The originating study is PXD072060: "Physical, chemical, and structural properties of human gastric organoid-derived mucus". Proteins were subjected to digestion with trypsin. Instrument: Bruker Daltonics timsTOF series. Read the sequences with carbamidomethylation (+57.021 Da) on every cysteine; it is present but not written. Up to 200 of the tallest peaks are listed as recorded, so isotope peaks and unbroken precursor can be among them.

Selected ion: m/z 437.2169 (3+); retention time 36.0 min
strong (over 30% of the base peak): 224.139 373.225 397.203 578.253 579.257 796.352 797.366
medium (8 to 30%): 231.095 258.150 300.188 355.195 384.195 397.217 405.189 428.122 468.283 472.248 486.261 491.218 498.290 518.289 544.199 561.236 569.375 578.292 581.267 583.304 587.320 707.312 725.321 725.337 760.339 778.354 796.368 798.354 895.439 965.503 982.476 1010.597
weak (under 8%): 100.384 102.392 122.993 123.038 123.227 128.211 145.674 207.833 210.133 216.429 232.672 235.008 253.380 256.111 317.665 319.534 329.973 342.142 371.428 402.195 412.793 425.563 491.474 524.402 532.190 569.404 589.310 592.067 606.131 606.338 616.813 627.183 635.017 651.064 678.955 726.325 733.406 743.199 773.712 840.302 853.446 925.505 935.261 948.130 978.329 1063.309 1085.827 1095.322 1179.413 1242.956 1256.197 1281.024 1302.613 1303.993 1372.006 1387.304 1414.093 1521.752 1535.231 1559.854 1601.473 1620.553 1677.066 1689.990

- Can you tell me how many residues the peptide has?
  Residue count: 12.

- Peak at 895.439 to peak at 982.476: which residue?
  The gap amounts to 87.037; the matching residue is serine (S) at residue mass 87.032.

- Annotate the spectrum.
  y(4) at 491.218, y(5) at 578.253, y(6) at 725.321, y(7) at 796.352, y(8) at 895.439, y(9) at 982.476, y(5)-NH3 at 561.236, y(6)-H2O at 707.312, y(7)-H2O at 778.354, b(4)-H2O at 397.203, a(3) at 300.188, y(5) isotope at 579.257, y(6) isotope at 726.325

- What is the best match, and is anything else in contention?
  DVLSVAFSSDNR
Match confidence: secure, 98%
Lower-ranked matches: nothing close